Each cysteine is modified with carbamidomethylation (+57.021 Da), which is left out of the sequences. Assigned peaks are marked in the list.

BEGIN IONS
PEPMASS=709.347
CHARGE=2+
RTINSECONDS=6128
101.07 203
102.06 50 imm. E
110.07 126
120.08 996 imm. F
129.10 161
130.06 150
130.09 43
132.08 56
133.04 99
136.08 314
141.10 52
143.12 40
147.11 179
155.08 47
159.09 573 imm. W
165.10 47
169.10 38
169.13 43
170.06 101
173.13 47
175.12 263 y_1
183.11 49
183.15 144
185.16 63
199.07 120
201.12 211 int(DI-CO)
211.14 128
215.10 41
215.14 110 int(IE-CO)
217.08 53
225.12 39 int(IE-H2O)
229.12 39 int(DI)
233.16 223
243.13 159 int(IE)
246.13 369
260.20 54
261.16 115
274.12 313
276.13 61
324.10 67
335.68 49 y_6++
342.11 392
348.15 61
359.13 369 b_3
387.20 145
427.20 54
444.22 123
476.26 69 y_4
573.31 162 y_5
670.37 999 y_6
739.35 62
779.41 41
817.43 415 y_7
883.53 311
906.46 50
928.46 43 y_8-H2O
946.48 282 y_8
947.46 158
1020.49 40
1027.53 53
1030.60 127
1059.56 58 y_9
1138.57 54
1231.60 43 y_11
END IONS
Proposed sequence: WGDIEFPPPFGR (firm)
Molecular formula: C69H92N16O17 | Calculated monoisotopic mass: 1416.6826 Da | Intensity explained: 49% | Bonds covered: 8 of 11 | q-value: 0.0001 | Protein: ATP-citrate synthase (ACLY, P53396) | Position in protein: 233-244 | Measured neutral mass: 1416.679 Da | Residues the ladder does not order: G2-D3, P9-G11

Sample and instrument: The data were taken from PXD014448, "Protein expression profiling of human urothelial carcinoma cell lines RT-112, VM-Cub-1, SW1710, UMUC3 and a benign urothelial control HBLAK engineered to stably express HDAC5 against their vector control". The sample was prepared from Homo sapiens. Recorded for this sample: strain: RT-112; material: cultured cells; genotype: HDAC5 overexpression (lentiviral); health: urothelial carcinoma; medium: DMEM GlutaMAX with 10% fetal calf serum. Digestion of the proteins employed trypsin. Which instrument and fragmentation? Q Exactive and HCD.